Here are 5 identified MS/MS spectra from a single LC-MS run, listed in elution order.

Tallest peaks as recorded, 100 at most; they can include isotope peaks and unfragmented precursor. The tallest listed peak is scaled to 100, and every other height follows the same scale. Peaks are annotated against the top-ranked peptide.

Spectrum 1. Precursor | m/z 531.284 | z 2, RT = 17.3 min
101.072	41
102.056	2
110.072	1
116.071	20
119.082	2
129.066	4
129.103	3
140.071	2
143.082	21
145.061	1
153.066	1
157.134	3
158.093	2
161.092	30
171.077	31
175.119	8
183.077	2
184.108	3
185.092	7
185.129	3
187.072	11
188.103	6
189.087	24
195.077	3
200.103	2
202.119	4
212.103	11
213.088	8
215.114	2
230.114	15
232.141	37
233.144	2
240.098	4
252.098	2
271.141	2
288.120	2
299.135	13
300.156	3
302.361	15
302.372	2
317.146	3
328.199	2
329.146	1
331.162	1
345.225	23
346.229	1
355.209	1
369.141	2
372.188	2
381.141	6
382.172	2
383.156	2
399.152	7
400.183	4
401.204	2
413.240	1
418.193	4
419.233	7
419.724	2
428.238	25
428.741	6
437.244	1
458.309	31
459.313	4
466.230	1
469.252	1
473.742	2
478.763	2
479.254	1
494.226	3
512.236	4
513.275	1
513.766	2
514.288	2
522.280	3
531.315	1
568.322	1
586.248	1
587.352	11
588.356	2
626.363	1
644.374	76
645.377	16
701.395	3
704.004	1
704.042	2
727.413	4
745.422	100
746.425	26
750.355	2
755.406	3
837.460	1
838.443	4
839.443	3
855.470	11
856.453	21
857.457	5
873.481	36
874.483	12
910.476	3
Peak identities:
y_1: 175.12
y_2: 232.14
y_3: 345.23
y_4: 458.31
y_5: 587.35
y_6: 644.37
y_7: 745.42
y_8: 873.48
y_8++: 437.24
b_2: 189.09
b_3: 317.15
b_4: 418.19
y_1-NH3: 158.09
y_2-NH3: 215.11
y_3-NH3: 328.20
y_6-H2O: 626.36
y_7-H2O: 727.41
y_8-H2O: 855.47
y_8-NH3: 856.45
y_8-H2O++: 428.24
y_9-H2O++: 478.76
y_9-NH3++: 479.25
b_2-H2O: 171.08
b_3-H2O: 299.14
b_4-H2O: 400.18
b_6-H2O: 586.25
a_2: 161.09
precursor-H2O++: 522.28
int(GE): 187.07
int(TQ-CO): 202.12
int(TQ-H2O): 212.10
int(TQ): 230.11
int(TGE): 288.12
int(GEL): 300.16
int(TQT): 331.16
int(TGEL): 401.20
int(GELL): 413.24
imm. Q: 101.07
imm. E: 102.06
y_2 13C: 233.14
y_3 13C: 346.23
y_8-H2O++ 13C: 428.74
y_4 13C: 459.31
y_5 13C: 588.36
y_6 13C: 645.38
y_7 13C: 746.43
y_8-NH3 13C: 857.46
y_8 13C: 874.48
Shortlist: {"STQTGELLGR": "almost certain"}
Protein's organism: Legionella pneumophila

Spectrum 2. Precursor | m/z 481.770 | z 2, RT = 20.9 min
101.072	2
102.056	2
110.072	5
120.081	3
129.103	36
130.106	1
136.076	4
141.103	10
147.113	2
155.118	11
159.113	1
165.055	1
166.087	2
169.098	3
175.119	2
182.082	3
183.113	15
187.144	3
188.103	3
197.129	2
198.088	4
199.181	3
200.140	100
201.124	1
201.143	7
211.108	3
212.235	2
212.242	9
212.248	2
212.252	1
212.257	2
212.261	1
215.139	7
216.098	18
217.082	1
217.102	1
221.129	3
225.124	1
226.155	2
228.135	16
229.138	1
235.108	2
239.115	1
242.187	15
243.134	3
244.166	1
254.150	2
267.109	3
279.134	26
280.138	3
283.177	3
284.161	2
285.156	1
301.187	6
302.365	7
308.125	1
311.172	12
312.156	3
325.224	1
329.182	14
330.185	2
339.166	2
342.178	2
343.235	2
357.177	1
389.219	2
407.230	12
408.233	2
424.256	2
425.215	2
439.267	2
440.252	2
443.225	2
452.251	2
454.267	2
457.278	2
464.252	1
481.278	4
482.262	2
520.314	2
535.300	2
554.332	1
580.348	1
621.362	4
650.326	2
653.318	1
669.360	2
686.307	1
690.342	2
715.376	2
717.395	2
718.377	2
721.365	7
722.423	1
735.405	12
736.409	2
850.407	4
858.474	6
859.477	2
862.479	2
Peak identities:
y_1: 182.08
y_2: 279.13
y_3: 407.23
y_4: 520.31
y_5: 621.36
y_6: 735.41
b_2: 228.14
b_3: 342.18
b_4: 443.23
y_3-H2O: 389.22
y_6-H2O: 717.40
y_6-NH3: 718.38
b_2-NH3: 211.11
b_4-H2O: 425.22
a_2: 200.14
int(INT-H2O): 311.17
int(TLK-H2O): 325.22
int(INT): 329.18
int(TLK): 343.24
int(NTLK): 457.28
imm. Y: 136.08
a_2 13C: 201.14
b_2 13C: 229.14
y_2 13C: 280.14
int(INT) 13C: 330.19
y_3 13C: 408.23
y_6 13C: 736.41
Shortlist: {"NINTLKPY": "almost certain"}

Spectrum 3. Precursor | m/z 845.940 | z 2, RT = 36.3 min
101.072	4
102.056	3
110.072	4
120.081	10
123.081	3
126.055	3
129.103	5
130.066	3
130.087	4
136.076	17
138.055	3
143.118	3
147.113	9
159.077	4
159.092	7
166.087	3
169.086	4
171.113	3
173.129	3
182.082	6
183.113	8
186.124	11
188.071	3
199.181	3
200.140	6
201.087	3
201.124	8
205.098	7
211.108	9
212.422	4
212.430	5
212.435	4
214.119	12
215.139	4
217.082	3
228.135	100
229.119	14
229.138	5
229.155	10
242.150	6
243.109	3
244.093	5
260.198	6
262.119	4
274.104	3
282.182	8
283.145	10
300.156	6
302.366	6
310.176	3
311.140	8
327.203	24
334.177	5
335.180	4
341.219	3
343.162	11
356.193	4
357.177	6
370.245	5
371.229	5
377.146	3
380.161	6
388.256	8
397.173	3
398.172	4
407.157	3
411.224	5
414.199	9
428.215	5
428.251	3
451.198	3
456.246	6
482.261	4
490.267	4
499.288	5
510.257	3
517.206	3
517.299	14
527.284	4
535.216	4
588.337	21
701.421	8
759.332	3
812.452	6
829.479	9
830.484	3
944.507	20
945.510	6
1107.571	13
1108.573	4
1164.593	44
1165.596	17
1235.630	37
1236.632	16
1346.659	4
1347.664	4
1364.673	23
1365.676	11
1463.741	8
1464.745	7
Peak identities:
y_1: 147.11
y_2: 260.20
y_3: 388.26
y_4: 517.30
y_5: 588.34
y_6: 701.42
y_7: 829.48
y_8: 944.51
y_9: 1107.57
y_10: 1164.59
y_11: 1235.63
y_12: 1364.67
y_13: 1463.74
b_2: 228.14
b_3: 327.20
b_4: 456.25
b_5: 527.28
y_1-H2O: 129.10
y_1-NH3: 130.09
y_3-H2O: 370.25
y_3-NH3: 371.23
y_4-H2O: 499.29
y_7-NH3: 812.45
y_12-H2O: 1346.66
b_2-NH3: 211.11
b_3-NH3: 310.18
b_5-NH3: 510.26
a_2: 200.14
a_4: 428.25
int(NV-CO): 186.12
int(EA): 201.09
int(VE-CO): 201.12
int(NV): 214.12
int(VE): 229.12
int(QL): 242.15
int(DQ): 244.09
int(VEA): 300.16
int(NVE): 343.16
int(DQL): 357.18
int(YDQ): 407.16
int(NVEA): 414.20
int(DQLA): 428.22
imm. Q: 101.07
imm. E: 102.06
imm. Y: 136.08
b_2 13C: 229.14
y_7 13C: 830.48
y_8 13C: 945.51
y_9 13C: 1108.57
y_10 13C: 1165.60
y_11 13C: 1236.63
y_12-H2O 13C: 1347.66
y_12 13C: 1365.68
y_13 13C: 1464.75
Shortlist: {"INVEAGYDQLAEQIK": "almost certain"}

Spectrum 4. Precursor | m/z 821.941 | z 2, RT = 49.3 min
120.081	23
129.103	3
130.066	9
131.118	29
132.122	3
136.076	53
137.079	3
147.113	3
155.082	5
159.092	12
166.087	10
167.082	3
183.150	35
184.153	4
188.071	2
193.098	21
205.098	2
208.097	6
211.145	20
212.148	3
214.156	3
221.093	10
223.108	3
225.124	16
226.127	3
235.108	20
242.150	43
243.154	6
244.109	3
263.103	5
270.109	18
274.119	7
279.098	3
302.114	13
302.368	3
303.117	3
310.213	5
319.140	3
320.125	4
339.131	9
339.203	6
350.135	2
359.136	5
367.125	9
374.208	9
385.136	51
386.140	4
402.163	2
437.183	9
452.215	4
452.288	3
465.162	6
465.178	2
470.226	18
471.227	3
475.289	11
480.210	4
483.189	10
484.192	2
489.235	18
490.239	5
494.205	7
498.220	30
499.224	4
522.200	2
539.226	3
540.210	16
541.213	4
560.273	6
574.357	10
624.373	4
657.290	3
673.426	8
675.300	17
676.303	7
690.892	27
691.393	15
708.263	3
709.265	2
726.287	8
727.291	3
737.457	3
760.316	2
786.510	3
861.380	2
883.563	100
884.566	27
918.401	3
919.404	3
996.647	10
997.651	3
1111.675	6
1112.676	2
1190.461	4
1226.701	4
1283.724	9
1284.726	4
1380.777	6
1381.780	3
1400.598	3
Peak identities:
y_1: 147.11
y_5: 475.29
y_6: 574.36
y_7: 673.43
y_8: 786.51
y_9: 883.56
y_10: 996.65
y_11: 1111.68
y_12: 1226.70
y_13: 1283.72
y_14: 1380.78
y_14++: 690.89
b_2: 263.10
b_7: 760.32
y_1-H2O: 129.10
a_2: 235.11
int(PGD): 270.11
int(PIV): 310.21
int(PGDD): 385.14
int(PGDDI): 498.22
imm. F: 120.08
int(PGDD) 13C: 386.14
int(PGDDI) 13C: 499.22
y_14++ 13C: 691.39
y_9 13C: 884.57
y_10 13C: 997.65
y_11 13C: 1112.68
y_13 13C: 1284.73
y_14 13C: 1381.78
Shortlist: {"DFPGDDIPIVVGSALK": "almost certain"}
Protein's organism: Legionella pneumophila

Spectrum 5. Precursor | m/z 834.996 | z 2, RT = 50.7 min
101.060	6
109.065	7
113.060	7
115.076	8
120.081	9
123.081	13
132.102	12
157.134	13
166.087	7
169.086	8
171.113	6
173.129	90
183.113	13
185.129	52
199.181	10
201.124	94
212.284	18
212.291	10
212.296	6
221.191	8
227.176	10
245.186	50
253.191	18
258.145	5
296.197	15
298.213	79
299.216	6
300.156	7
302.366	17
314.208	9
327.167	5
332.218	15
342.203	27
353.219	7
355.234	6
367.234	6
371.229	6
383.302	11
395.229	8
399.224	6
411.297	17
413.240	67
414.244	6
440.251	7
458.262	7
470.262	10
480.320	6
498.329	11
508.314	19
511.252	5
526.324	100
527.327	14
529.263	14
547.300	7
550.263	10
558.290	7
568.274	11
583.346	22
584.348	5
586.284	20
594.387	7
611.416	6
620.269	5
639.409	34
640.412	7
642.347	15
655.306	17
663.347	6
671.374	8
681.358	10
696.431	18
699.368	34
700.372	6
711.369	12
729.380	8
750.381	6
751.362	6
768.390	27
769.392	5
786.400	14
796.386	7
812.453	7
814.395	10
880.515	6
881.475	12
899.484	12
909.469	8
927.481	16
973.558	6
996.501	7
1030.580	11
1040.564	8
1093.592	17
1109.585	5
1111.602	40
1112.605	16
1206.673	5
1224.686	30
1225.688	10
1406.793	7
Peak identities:
y_1: 132.10
y_2: 245.19
y_3: 332.22
y_10: 973.56
y_11: 1030.58
b_2: 185.13
b_3: 298.21
b_4: 411.30
b_5: 526.32
b_6: 639.41
b_7: 696.43
b_9: 880.52
b_12: 1111.60
b_13: 1224.69
y_2-H2O: 227.18
y_3-H2O: 314.21
b_5-H2O: 508.31
b_12-H2O: 1093.59
b_13-H2O: 1206.67
b_15-H2O: 1406.79
a_2: 157.13
a_4: 383.30
a_5: 498.33
a_6: 611.42
int(SGL): 258.15
int(IID): 342.20
int(SGLI): 371.23
int(IDIG): 399.22
int(AIID): 413.24
int(PSSSGL): 529.26
b_3 13C: 299.22
int(AIID) 13C: 414.24
b_5 13C: 527.33
b_6 13C: 640.41
b_12 13C: 1112.61
b_13 13C: 1225.69
Shortlist: {"IAIIDIGPSSSGLISLL": "almost certain"}

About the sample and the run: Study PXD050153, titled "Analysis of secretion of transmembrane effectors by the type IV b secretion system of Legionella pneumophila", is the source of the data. Biological source: Legionella pneumophila. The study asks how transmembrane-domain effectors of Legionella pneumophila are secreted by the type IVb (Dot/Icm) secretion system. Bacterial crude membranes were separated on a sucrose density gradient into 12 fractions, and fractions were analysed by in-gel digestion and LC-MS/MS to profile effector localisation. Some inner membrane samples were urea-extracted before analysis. The digestion used trypsin. Mass spectrometer: Q Exactive. Fragmentation method: HCD.